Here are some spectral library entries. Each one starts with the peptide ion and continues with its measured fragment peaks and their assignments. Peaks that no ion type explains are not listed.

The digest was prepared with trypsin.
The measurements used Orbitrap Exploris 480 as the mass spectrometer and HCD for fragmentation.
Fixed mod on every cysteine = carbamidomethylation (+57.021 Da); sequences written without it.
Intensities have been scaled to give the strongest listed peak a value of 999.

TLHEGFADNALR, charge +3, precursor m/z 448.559
102.055 354 imm. E
110.071 416 imm. H
120.081 999 imm. F
158.092 100 y1-NH3
175.119 613 y1
187.070 100 EG internal
187.144 162 a2
197.128 87 b2-H2O
215.139 100 b2
230.077 93 DN internal
288.203 332 y2
352.200 108 b3
359.240 292 y3
456.252 134 y4-NH3
473.282 526 y4
538.262 192 b5
571.283 325 y5-NH3
588.309 510 y5
642.319 130 y6-NH3
659.346 167 y6
667.319 90 b6-H2O
685.328 377 b6
Match probability: 0.99

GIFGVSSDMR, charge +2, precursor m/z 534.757
120.081 999 imm. F
143.118 276 a2
171.113 100 b2
175.119 40 y1
226.118 46 GVS-H2O internal
244.129 46 GVS internal
304.164 29 FGV internal
306.160 137 y2
375.202 61 b4
508.216 32 y4
595.249 260 y5
694.319 102 y6
751.339 305 y7
898.409 189 y8
Match probability: 0.90

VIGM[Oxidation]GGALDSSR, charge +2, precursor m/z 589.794
158.092 128 y1-NH3
175.119 105 y1
185.164 978 a2
186.087 131 GGA internal
205.064 137 GM[Oxidation] internal
213.159 242 b2
262.085 59 GM[Oxidation]G internal
270.181 178 b3
299.171 88 GGAL internal
349.183 200 y3
423.208 53 y9-CH4SO++
451.719 170 y10-CH4SO++
455.207 91 y9++
464.209 178 y4
483.718 96 y10++
508.263 61 y11-CH4SO++
540.260 115 y11++
557.795 96 parent-CH4SO++
577.293 170 y5
648.330 92 y6
705.352 174 y7
762.373 842 y8
845.408 57 y9-CH4SO
902.431 728 y10-CH4SO
909.402 97 y9
966.430 999 y10
Match probability: 0.99

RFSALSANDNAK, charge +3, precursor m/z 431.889
129.102 201 y1-H2O
130.086 135 y1-NH3
131.081 181 SA-CO internal
141.066 30 SA-H2O internal
147.113 213 y1
159.076 98 SA internal
186.087 29 AN internal
218.150 51 y2
230.077 70 ND internal
315.167 35 y3-NH3
316.652 31 y6++
322.681 31 b6-H2O++
331.685 29 b6++
332.193 93 y3
344.122 34 NDN internal
373.201 52 b3-H2O
391.208 102 b3
425.889 35 parent-H2O+++
434.250 292 a4
447.219 105 y4
462.245 999 b4
544.233 92 y5-NH3
547.335 169 a5
561.261 401 y5
575.330 383 b5
615.273 30 y6-NH3
632.299 268 y6
644.354 129 b6-H2O
662.361 128 b6
701.323 41 y7-H2O
719.329 465 y7
733.399 29 b7
Match probability: 0.99